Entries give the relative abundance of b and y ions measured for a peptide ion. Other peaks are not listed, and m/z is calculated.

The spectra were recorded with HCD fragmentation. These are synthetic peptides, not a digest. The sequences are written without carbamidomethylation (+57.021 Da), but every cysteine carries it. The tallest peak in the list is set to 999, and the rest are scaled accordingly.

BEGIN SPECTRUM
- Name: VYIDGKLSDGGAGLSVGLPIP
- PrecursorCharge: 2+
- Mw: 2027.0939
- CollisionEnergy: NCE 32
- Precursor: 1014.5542
116.071 539 y1
229.155 190 y2
263.139 901 b2
326.207 999 y3
376.223 147 b3
439.292 61 y4
491.250 85 b4
617.309 236 b13^2
673.851 167 b14^2
676.366 173 b6
717.367 287 b15^2
789.451 351 b7
795.412 318 b17^2
876.483 225 b8
900.481 63 b19^2
991.509 301 b9
1105.552 72 b11
1176.589 188 b12
1233.611 295 b13
1346.695 293 b14
1433.727 72 b15
1589.817 110 b17
1702.901 109 b18
END SPECTRUM

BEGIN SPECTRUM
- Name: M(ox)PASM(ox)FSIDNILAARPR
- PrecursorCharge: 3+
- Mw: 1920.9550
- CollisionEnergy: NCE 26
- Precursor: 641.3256
175.119 34 y1
245.095 392 b2
272.172 47 y2
285.677 25 y5^2
316.133 245 b3
342.219 28 y6^2
398.761 15 y7^2
403.165 62 b4
455.783 257 y8^2
499.310 19 y4
513.296 108 y9^2
550.200 28 b5
569.838 120 y10^2
570.347 134 y5
613.354 626 y11^2
683.431 60 y6
686.888 999 y12^2
697.268 21 b6
760.406 255 y13^2
784.300 9 b7
803.922 946 y14^2
825.903 7 b15^2
839.441 593 y15^2
874.429 9 b16^2
887.967 365 y16^2
897.384 10 b8
910.558 20 y8
1012.411 21 b9
1126.454 17 b10
END SPECTRUM

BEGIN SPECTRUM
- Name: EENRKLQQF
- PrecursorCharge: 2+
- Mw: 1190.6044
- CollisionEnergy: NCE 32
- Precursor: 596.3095
166.086 251 y1
259.092 104 b2
294.145 319 y2
385.711 68 b6^2
422.203 84 y3
449.741 206 b7^2
467.267 321 y7^2
513.770 418 b8^2
529.237 253 b4
531.788 168 y8^2
535.287 27 y4
657.331 468 b5
663.382 48 y5
770.416 571 b6
819.484 54 y6
898.474 999 b7
933.526 160 y7
1026.533 41 b8
1062.569 21 y8
END SPECTRUM

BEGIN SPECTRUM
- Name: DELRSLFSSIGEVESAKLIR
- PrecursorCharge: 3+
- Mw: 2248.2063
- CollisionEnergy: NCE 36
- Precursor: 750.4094
175.119 316 y1
245.077 158 b2
288.203 110 y2
344.229 162 y6^2
401.287 127 y3
408.751 227 y7^2
431.227 86 b7^2
458.285 149 y8^2
529.382 157 y4
551.317 193 y10^2
600.419 305 y5
687.451 759 y6
714.378 305 b6
816.494 999 y7
861.446 271 b7
915.562 534 y8
948.479 235 b8
1035.510 632 b9
1044.605 156 y9
1101.626 839 y10
1148.595 94 b10
1205.616 156 b11
1334.659 187 b12
END SPECTRUM